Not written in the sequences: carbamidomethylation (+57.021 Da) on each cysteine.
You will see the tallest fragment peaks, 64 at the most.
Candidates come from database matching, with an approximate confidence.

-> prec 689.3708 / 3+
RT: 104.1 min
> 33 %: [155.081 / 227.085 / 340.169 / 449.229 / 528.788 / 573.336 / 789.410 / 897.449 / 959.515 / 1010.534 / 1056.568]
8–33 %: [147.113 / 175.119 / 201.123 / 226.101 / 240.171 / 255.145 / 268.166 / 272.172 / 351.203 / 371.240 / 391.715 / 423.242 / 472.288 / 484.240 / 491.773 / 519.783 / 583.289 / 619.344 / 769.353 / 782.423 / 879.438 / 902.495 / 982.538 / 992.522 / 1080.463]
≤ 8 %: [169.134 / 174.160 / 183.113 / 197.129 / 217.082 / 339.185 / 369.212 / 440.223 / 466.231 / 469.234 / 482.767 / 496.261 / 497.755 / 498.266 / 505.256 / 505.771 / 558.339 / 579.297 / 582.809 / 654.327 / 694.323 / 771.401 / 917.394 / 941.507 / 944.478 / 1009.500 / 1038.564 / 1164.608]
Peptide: LCVPAPLSTAPGAREGRSAR [fairly high, 85%]; alternatively something unlisted [very low, 15%]
Mods: only the fixed ones
Molecular formula: C86H148N30O27S
Precursor mass error: +2.6 ppm
Protein match: Ras association domain-containing protein 5 (RASSF5, Q8WWW0)
Protein's organism: Homo sapiens
Order not shown by the fragments: L1-A10, A13-G16, R17-A19
Peak labels: 175.119 y1 | 268.166 int(VPA) | 369.212 int(APLS) | 519.783 y10-H2O++ | 528.788 y10++ | 789.410 b16++ | 902.495 y8 | 941.507 y9-H2O | 959.515 y9 | 982.538 a10 | 992.522 b10-H2O | 1010.534 b10 | 1038.564 y10-H2O | 1056.568 y10 | 1164.608 b12

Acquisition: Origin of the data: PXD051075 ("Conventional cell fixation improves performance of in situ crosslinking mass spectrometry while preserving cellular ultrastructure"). Species listed for the study: Escherichia coli and Homo sapiens. Experimental condition: strain: A549; material: cells; treatment: 4% formaldehyde fixation + 0.1% Triton X-100 permeabilization; dose: 1 mM labeling reagent; time: 30 min labeling; medium: Ham's F-12K with 10% FBS. Enzymatic digestion was performed using trypsin. Mass spectrometer Orbitrap Eclipse, fragmentation HCD.